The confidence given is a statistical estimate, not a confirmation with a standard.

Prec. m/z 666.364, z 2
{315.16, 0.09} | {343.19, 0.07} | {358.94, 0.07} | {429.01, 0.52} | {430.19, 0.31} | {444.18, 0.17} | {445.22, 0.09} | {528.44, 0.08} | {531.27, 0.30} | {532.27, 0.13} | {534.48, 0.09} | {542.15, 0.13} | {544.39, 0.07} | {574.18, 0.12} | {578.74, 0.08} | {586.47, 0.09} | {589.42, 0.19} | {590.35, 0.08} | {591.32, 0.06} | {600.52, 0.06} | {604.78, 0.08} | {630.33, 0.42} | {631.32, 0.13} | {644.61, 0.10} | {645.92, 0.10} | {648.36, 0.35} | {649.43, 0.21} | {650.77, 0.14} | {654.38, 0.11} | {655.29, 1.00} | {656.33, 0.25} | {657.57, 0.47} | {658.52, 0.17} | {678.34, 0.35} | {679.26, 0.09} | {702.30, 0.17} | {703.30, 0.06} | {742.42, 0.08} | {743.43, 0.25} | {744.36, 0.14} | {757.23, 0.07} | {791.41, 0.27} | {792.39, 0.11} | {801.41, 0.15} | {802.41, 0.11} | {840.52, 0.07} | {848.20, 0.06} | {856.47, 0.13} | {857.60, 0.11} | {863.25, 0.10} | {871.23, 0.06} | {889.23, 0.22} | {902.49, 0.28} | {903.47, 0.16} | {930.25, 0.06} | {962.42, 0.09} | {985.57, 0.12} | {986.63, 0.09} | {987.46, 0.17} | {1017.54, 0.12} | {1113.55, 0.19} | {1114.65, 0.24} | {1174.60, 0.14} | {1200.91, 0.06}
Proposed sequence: AFGAELIVTDPAK (prob. 0.99)
PTMs: none | Formula: C61H98N14O19 | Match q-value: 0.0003 | Organism: Ceratopteris richardii | Stretches of unproven order: A1-F2, G3-A4, A12-K13
Peak labels:
315.16: y3
429.01: y8++
531.27: y5
532.27: y5 13C
589.42: b6
590.35: b6 13C
630.33: y6
631.32: y6 13C
657.57: parent-H2O++
702.30: b7
703.30: b7 13C
743.43: y7
744.36: y7 13C
801.41: b8
856.47: y8
902.49: b9
903.47: b9 13C
985.57: y9
986.63: y9 13C
1017.54: b10
1113.55: y11
1114.65: b11

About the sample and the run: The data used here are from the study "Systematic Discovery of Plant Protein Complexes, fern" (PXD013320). Sample: Ceratopteris richardii. Sample conditions: run type: fraction series; material: frond extract; extract: native extract, size exclusion chromatography. enzyme=trypsin. Mass spectrometer: Orbitrap Fusion. Fragments were measured at unit resolution, so match them within 0.5 m/z.